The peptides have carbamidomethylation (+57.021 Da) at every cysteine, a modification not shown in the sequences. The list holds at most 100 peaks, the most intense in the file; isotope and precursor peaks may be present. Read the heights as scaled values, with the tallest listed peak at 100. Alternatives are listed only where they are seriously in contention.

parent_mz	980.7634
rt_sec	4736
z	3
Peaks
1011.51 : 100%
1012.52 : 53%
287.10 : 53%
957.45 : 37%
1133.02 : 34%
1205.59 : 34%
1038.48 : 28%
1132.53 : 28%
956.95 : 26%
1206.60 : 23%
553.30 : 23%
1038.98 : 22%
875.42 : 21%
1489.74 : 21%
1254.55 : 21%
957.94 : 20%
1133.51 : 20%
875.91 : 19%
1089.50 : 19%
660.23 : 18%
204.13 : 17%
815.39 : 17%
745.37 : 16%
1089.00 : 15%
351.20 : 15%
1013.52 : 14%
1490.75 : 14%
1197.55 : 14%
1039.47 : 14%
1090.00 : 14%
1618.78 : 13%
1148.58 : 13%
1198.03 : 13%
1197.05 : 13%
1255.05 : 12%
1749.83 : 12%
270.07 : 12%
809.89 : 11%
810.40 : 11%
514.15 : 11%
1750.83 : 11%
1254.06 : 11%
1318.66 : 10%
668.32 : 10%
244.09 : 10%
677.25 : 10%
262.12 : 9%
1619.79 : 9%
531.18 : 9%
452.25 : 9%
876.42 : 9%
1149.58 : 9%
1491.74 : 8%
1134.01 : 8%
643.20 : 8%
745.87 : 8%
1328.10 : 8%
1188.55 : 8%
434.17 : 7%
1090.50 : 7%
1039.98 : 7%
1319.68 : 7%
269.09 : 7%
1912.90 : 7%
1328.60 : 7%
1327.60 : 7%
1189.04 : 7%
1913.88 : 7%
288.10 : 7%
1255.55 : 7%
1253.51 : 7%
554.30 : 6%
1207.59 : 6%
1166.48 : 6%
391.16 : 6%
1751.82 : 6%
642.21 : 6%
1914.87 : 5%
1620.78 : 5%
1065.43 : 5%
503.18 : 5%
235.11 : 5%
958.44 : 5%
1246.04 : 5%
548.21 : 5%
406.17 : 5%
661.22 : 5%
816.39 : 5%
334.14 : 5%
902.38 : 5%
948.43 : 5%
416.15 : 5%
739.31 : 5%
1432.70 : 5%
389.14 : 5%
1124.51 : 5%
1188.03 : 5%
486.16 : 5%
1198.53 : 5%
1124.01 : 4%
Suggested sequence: NGDFNESTYYMEGNLGHPVFDTTFGK, 0.99
PTMs: none | Formula: C131H182N32O44S | Theoretical neutral mass: 2939.2708 Da | Precursor mass error: -0.8 ppm | Intensity explained: 88% | Cleavages seen: 21 of 25 | From protein: Beta-ureidopropionase (100113520, A0A7M7G525) | Residues: 196-221 | Species: Nasonia vitripennis | Measured neutral mass: 2939.268 Da | Order taken from the database: N1-D3, P18-V19, G25-K26
Peak identities: 204.13 [y2] | 351.20 [y3] | 452.25 [y4] | 553.30 [y5] | 668.32 [y6] | 815.39 [y7] | 1011.51 [y9] | 1148.58 [y10] | 1205.59 [y11] | 1318.66 [y12] | 1432.70 [y13] | 1489.74 [y14] | 745.37 [y14++] | 1618.78 [y15] | 809.89 [y15++] | 1749.83 [y16] | 875.42 [y16++] | 1912.90 [y17] | 956.95 [y17++] | 1038.48 [y18++] | 1089.00 [y19++] | 1132.53 [y20++] | 1197.05 [y21++] | 1254.06 [y22++] | 1327.60 [y23++] | 287.10 [b3] | 434.17 [b4] | 548.21 [b5] | 677.25 [b6] | 1188.55 [y11-NH3] | 948.43 [y17-NH3++] | 1124.01 [y20-NH3++] | 1188.03 [y21-H2O++] | 269.09 [b3-H2O] | 270.07 [b3-NH3] | 416.15 [b4-H2O] | 531.18 [b5-NH3] | 660.23 [b6-NH3] | 406.17 [a4] | 244.09 [internal NE] | 262.12 [internal FN] | 391.16 [internal FNE] | 288.10 [b3 isotope] | 554.30 [y5 isotope] | 661.22 [b6-NH3 isotope] | 745.87 [y14++ isotope] | 816.39 [y7 isotope] | 875.91 [y16++ isotope] | 876.42 [y16++ 2nd isotope] | 957.45 [y17++ isotope] | 957.94 [y17++ 2nd isotope] | 958.44 [y17++ 3rd isotope] | 1012.52 [y9 isotope] | 1013.52 [y9 2nd isotope] | 1038.98 [y18++ isotope] | 1089.50 [y19++ isotope] | 1090.00 [y19++ 2nd isotope] | 1090.50 [y19++ 3rd isotope] | 1124.51 [y20-NH3++ isotope] | 1133.02 [y20++ isotope] | 1133.51 [y20++ 2nd isotope] | 1134.01 [y20++ 3rd isotope] | 1149.58 [y10 isotope] | 1197.55 [y21++ isotope] | 1206.60 [y11 isotope] | 1207.59 [y11 2nd isotope] | 1254.55 [y22++ isotope] | 1255.05 [y22++ 2nd isotope] | 1255.55 [y22++ 3rd isotope] | 1328.10 [y23++ isotope] | 1328.60 [y23++ 2nd isotope] | 1490.75 [y14 isotope] | 1491.74 [y14 2nd isotope] | 1619.79 [y15 isotope] | 1620.78 [y15 2nd isotope] | 1750.83 [y16 isotope] | 1751.82 [y16 2nd isotope]

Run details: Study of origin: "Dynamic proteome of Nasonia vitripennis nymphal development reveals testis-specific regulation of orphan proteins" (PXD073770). Organism(s): Nasonia vitripennis. Proteins were digested with trypsin. Instrument = Q Exactive HF.